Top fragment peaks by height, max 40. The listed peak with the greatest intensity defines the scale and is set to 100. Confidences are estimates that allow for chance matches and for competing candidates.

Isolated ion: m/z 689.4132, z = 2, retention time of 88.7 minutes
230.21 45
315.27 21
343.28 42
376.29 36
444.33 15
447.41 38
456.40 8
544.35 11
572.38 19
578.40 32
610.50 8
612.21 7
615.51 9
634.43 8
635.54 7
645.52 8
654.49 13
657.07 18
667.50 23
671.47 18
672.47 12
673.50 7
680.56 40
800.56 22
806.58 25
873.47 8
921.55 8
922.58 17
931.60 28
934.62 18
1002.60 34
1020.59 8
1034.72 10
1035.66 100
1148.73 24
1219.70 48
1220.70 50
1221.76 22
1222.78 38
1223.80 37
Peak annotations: 376.29: y1; 447.41: y2; 578.40: y3; 806.58: y5; 934.62: y6; 1035.66: y7; 343.28: b1; 444.33: b2; 572.38: b3; 800.56: b5; 931.60: b6; 1002.60: b7; 315.27: a1; 544.35: a3; 680.56: precursor-18^2+
Suggested sequence: [+229.1629]-ITQDLMAK[+229.1629] (0.99)
Mods: a TMT 6/10/11-plex tag on the N-terminus and a TMT 6/10/11-plex tag on K8
Elemental formula: C55[13C]8H110N12[15N]2O17S
Calculated monoisotopic mass: 1376.8103 Da
Precursor mass error: +1.1 ppm
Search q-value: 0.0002
Protein's organism: Homo sapiens
Measured neutral mass: 1376.812 Da

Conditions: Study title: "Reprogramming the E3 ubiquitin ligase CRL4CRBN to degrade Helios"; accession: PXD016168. The biological material was derived from Homo sapiens. The sample: run type: fraction series; strain: Jurkat; material: cells; health: T-cell acute lymphoblastic leukemia cell line; time: 4 hours; tmt channels: vehicle (DMSO) x3, ALV1 1 µM, ALV2 1 µM; fraction: 11. Enzyme: trypsin. Fragment spectra were generated by CID and measured on Orbitrap Fusion Lumos. Low-resolution MS/MS; allow 0.5 m/z on fragment masses.